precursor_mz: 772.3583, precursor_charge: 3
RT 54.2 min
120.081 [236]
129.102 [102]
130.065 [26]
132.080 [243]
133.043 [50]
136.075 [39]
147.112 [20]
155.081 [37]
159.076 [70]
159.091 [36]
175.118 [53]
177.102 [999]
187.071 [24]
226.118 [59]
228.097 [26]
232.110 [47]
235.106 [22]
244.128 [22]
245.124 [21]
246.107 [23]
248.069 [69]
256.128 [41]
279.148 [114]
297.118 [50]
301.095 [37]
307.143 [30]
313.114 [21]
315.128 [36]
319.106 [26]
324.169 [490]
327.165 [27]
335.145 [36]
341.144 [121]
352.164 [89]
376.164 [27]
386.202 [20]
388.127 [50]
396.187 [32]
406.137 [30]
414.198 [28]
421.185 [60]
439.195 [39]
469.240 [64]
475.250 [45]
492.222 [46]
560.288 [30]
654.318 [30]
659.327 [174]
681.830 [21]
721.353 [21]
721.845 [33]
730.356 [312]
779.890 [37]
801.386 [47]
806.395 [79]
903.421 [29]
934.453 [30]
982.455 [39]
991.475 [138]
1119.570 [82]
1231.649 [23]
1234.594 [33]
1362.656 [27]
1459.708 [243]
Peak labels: 175.12 is y1, 335.15 is y2, 659.33 is y5, 806.40 is y6, 934.45 is y7, 991.48 is y8, 1119.57 is y9, 560.29 is y9^2+, 1234.59 is y10, 1362.66 is y12, 681.83 is y12^2+, 1459.71 is y13, 730.36 is y13^2+, 779.89 is y14^2+, 903.42 is y16^2+, 982.46 is y18^2+, 352.16 is b2, 439.20 is b3, 721.35 is y13-H2O^2+, 721.85 is y13-NH3^2+, 421.19 is b3-H2O, 492.22 is b4-H2O, 177.10 is a1, 324.17 is a2, 155.08 is int. PG, 159.08 is int. SA, 187.07 is int. AD, 226.12 is int. PGA, 228.10 is int. SAS-H2O, 235.11 is int. FS, 244.13 is int. DK, 246.11 is int. SAS, 248.07 is int. SC(+57.02), 301.10 is int. ASC(+57.02)-H2O, 319.11 is int. ASC(+57.02), 341.14 is int. PGAD, 406.14 is int. SASC(+57.02), 469.24 is int. PGADK, 120.08 is imm. F, 133.04 is imm. C(cam)
Candidate: (+57.02)-FFSASC(+57.02)VPGADKGQFPNLC(+57.02)R (fair)
Observed mass: 2314.053 Da

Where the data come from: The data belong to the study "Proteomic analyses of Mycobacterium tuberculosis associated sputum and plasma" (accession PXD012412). The study covers Mycobacterium tuberculosis and Homo sapiens. Sample details: extract: FASP tryptic digest. Digestion of the proteins employed trypsin. Instrument: Q Exactive, HCD.